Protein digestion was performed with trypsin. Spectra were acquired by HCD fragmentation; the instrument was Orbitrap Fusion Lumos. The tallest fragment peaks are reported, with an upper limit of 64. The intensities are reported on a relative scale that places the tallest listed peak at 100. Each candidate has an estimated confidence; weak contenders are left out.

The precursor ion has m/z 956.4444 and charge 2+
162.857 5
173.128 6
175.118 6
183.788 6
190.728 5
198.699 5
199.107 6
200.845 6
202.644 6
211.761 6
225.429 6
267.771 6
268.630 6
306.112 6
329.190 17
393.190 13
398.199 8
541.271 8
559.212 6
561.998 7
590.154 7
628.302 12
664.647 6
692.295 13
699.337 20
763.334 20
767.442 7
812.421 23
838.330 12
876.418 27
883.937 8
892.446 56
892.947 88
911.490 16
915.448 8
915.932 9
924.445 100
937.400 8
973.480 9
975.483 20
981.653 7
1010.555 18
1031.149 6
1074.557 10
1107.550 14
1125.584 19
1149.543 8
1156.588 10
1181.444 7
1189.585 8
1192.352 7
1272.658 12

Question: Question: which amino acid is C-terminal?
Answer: Arginine, symbol R.

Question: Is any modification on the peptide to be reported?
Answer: Yes, oxidation on M4 and oxidation on M16.

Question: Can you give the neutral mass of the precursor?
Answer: Evaluating 2 × (m/z − 1.00728) gives 1910.874 Da.

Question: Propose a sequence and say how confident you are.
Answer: KGEM(ox)NFDVVIASPDAM(ox)R (almost certain)

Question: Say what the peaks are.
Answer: y1+ = 175.118; y3+ = 393.190; y6+ = 692.295; y7+ = 763.334; y8+ = 876.418; y9+ = 975.483; y10+ = 1074.557; y11+ = 1189.585; b7+ = 838.330; b8+ = 937.400; b10+ = 1149.543; y3-CH4SO+ = 329.190; y5-CH4SO+ = 541.271; y6-CH4SO+ = 628.302; y7-CH4SO+ = 699.337; y8-CH4SO+ = 812.421; y9-CH4SO+ = 911.490; y10-CH4SO+ = 1010.555; y11-CH4SO+ = 1125.584; b4-CH4SO+ = 398.199; b5-NH3+ = 559.212; b11-CH4SO+ = 1156.588; prec-CH4SO++ = 924.445

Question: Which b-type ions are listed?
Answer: b7, b8 and b10.

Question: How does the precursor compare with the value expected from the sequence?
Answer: With a calculated m/z of 956.4506, the error comes to -6.5 ppm.

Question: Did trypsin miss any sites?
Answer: 1 left uncut: after K1.

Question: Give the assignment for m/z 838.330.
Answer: m/z 838.330 is assigned as b7+, that is, the first 7 residues (KGEMNFD), charge 1+.